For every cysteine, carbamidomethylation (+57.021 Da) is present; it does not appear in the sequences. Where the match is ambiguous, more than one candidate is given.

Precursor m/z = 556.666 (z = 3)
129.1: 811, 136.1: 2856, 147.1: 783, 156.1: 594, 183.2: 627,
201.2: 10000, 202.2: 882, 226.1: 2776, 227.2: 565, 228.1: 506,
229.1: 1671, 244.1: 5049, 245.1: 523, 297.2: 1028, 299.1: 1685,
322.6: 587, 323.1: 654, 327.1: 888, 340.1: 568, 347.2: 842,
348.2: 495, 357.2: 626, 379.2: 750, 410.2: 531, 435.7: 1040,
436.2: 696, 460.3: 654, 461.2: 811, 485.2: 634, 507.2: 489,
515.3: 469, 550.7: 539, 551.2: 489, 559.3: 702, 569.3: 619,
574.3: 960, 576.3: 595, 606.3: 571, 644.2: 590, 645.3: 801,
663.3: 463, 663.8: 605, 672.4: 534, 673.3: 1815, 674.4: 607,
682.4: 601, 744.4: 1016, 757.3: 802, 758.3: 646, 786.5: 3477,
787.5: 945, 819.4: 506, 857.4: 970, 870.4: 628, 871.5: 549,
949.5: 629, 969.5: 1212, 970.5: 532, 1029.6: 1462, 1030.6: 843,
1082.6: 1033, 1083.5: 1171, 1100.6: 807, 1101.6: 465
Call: DINPQAPIHILVIPK (confidence 0.99)
Modifications: none; Chemical formula: C78H130N20O20; Calculated mass: 1666.9770 Da; Matched intensity: 42%; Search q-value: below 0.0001; From protein: Histidine triad (HIT) protein (Tery_4764, Q10VK6); Neutral mass: 1666.976 Da
Marked peaks: 201.2 -> a2; 244.1 -> y2; 226.1 -> y2-H2O; 229.1 -> b2; 1029.6 -> y9; 1083.5 -> y10-NH3; 1030.6 -> y9 isotope; 129.1 -> y1-H2O; 1100.6 -> y10; 147.1 -> y1; 357.2 -> y3; 569.3 -> y5; 682.4 -> y6; 819.4 -> y7; 515.3 -> y9++; 1101.6 -> y10 isotope; 663.3 -> y12++

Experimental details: In terms of species, the sample is from Trichodesmium erythraeum IMS101. Sample details: strain: IMS101. Protease for the digest: trypsin. Analysis was carried out on Orbitrap Fusion. Fragment m/z values are accurate only to about 0.5.